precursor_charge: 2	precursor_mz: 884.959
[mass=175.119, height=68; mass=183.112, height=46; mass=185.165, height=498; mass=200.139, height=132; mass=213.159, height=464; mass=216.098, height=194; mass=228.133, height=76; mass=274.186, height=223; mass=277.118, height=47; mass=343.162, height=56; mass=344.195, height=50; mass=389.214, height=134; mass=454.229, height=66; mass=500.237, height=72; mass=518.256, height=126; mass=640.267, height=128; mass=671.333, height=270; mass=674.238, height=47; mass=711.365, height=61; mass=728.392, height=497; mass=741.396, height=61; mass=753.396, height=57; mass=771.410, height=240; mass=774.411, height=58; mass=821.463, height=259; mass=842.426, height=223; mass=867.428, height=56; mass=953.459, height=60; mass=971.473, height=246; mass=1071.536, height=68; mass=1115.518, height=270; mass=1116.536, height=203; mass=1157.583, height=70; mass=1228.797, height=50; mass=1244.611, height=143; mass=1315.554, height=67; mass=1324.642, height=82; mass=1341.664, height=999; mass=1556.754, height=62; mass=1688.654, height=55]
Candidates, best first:
* IVSQPSSVENPLENQK [99%]
Elemental formula: C75H125N21O28 | Calculated mass: 1767.9003 Da | Backbone bonds with an ion: 9 of 15 | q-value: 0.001 | From protein: Lamina-associated polypeptide 2 alpha C-terminal domain-containing protein (A0ABK0M5Q1) | Location: 106-121 | Species: Rattus norvegicus | Order not fixed by the main ion series: I1-V2, S3-Q4, S7-V8, P11-L12, N14-K16
Peak assignments:
[mass=175.119, height=68 ?; mass=183.112, height=46 ?; mass=185.165, height=498 a_2; mass=200.139, height=132 ?; mass=213.159, height=464 b_2; mass=216.098, height=194 int SQ; mass=228.133, height=76 ?; mass=274.186, height=223 ?; mass=277.118, height=47 ?; mass=343.162, height=56 int VEN; mass=344.195, height=50 ?; mass=389.214, height=134 y_3; mass=454.229, height=66 int ENPL; mass=500.237, height=72 int PSSVE; mass=518.256, height=126 y_4; mass=640.267, height=128 ?; mass=671.333, height=270 y_12²⁺; mass=674.238, height=47 ?; mass=711.365, height=61 y_6-NH3; mass=728.392, height=497 y_6; mass=741.396, height=61 ?; mass=753.396, height=57 ?; mass=771.410, height=240 ?; mass=774.411, height=58 ?; mass=821.463, height=259 ?; mass=842.426, height=223 y_7; mass=867.428, height=56 ?; mass=953.459, height=60 y_8-H2O; mass=971.473, height=246 y_8; mass=1071.536, height=68 ?; mass=1115.518, height=270 ?; mass=1116.536, height=203 ?; mass=1157.583, height=70 y_10; mass=1228.797, height=50 ?; mass=1244.611, height=143 y_11; mass=1315.554, height=67 ?; mass=1324.642, height=82 y_12-NH3; mass=1341.664, height=999 y_12; mass=1556.754, height=62 y_14; mass=1688.654, height=55 ?]

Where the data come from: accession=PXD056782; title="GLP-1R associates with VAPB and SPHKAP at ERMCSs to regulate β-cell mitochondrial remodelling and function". Material from Rattus norvegicus was analysed. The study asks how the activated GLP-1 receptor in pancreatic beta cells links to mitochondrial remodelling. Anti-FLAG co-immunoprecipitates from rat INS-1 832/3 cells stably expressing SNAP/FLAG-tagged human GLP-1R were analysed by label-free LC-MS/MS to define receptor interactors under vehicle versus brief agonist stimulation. enzyme=trypsin. Instrument used: Q Exactive. Fragmentation used: HCD.